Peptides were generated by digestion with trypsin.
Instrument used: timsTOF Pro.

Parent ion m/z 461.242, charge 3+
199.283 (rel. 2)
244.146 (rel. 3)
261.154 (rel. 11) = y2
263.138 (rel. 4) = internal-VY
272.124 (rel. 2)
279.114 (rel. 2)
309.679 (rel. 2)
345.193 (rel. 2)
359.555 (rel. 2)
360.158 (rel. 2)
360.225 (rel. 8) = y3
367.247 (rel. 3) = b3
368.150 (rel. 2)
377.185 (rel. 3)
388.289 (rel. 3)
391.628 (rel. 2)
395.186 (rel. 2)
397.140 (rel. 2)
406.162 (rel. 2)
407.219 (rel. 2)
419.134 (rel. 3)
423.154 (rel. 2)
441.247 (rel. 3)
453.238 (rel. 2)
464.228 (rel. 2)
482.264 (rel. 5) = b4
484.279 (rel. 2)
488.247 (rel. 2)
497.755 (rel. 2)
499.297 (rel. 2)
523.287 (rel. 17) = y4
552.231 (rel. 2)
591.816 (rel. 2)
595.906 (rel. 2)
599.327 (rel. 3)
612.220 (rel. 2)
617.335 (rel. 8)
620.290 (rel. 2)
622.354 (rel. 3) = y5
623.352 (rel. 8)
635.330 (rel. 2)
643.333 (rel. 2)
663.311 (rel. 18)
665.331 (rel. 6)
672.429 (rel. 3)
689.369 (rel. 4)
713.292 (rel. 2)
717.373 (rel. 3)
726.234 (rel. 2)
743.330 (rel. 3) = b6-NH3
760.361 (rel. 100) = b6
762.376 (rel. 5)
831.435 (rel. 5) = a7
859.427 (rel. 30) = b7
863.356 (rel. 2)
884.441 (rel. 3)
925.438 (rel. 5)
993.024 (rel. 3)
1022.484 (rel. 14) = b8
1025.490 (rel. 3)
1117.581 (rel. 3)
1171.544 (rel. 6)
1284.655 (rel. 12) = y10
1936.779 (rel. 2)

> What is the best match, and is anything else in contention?
PIRDYDVYVNK
How sure: 99%

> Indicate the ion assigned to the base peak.
m/z: 760.361 | Ion: b6 | Description: the first 6 residues (PIRDYD), charge 1+